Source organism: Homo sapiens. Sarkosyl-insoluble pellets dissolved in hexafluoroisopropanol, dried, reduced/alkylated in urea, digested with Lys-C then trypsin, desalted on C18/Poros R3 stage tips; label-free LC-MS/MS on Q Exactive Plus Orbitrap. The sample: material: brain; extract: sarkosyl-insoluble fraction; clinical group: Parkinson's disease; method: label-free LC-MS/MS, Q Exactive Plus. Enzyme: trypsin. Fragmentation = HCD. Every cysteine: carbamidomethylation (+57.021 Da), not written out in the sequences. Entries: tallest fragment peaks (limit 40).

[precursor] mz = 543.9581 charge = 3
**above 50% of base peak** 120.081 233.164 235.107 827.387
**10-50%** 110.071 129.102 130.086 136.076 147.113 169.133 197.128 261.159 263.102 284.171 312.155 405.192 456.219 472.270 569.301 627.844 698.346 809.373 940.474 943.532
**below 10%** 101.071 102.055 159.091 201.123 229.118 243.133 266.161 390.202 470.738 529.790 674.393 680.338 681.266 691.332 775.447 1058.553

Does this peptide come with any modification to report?
No, there is none to report.

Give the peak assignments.
120.081: imm(F), 129.102: y1-18, 130.086: y1-17, 147.113: y1, 235.107: a2, 263.102: b2, 312.155: int. PVD, 472.270: y9^2, 529.790: y10^2, 627.844: y12^2, 674.393: y6, 775.447: y7, 943.532: y9, 1058.553: y10

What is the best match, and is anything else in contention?
DFLPVDPATSNGRIK
Conf.: 99%
Alternative assignments: none found